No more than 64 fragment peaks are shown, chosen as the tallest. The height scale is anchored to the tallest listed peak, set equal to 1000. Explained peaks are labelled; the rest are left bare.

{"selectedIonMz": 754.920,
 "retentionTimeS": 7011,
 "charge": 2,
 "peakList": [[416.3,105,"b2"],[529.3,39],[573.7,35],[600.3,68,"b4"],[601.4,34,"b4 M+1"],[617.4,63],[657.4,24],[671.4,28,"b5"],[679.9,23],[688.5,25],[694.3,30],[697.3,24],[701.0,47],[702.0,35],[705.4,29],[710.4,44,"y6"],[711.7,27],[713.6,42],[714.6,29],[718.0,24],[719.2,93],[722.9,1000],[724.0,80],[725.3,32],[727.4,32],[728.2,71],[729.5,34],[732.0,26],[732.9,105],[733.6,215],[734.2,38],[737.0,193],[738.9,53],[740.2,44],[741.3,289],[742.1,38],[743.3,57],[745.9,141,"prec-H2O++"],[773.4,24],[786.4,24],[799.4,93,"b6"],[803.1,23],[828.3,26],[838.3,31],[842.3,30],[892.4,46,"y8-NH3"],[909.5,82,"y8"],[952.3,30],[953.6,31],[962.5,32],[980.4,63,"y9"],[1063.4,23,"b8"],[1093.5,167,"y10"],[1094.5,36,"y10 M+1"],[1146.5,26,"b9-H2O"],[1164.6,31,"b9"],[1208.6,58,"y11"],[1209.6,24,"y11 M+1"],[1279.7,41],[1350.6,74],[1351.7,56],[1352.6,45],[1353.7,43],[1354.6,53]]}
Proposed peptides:
- (+229.16)-ADLAAQYTTIGR: 99%
Mods: a TMT 6/10/11-plex tag on the N-terminus
Explained intensity: 24%
Cleavages seen: 8 of 11
Taxon: Mus musculus
Stretches of unproven order: Y7-T8, I10-R12

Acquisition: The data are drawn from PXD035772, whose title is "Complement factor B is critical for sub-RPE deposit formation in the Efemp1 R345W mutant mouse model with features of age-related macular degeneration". The biological material was derived from Mus musculus. Digested with trypsin. The spectra come from Orbitrap Fusion Lumos, and fragmentation was by CID. Fragment tolerance: 0.5 m/z.